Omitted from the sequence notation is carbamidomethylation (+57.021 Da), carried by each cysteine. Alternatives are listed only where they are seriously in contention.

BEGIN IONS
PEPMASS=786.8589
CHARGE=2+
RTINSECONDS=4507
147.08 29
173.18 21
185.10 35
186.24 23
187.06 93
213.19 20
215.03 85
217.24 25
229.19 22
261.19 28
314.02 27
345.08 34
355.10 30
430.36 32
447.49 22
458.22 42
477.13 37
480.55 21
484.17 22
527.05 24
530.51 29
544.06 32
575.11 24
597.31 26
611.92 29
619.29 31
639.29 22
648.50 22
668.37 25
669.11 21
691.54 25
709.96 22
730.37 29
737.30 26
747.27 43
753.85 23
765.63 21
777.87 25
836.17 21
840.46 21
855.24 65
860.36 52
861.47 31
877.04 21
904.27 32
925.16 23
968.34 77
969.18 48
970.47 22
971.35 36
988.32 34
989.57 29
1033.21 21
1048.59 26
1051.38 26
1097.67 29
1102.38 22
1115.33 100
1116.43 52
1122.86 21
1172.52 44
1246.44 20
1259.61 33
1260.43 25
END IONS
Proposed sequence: TDAGLFLTDTM(+15.99)DEK
How sure: 0.99
Other contenders: none found
Mods: oxidation on M11 | Formula: C66H105N15O27S | Precursor error: +0.5 ppm | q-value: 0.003 | Organism: Filifactor alocis | Neutral mass: 1571.703 Da | Order not fixed by the main ion series: T1-G4, T8-D9, T10-E13
Explained peaks: y1 (147.08) | y5 (639.29) | y7 (855.24) | y8 (968.34) | y9 (1115.33) | b4 (345.08) | b5 (458.22) | y6-NH3 (737.30) | parent-H2O 2+ (777.87) | y8 M+1 (969.18) | y9 M+1 (1116.43)

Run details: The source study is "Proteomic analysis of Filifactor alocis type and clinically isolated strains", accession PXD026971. The sample under study is from Filifactor alocis. Recorded for this sample: material: cells; medium: fastidious anaerobe agar; time: 3 days; extract: tryptic digest (PreOmics iST). Cleavage enzyme: trypsin. The instrument was Orbitrap Fusion, and the fragmentation method was HCD. Low-resolution MS/MS; allow 0.5 m/z on fragment masses.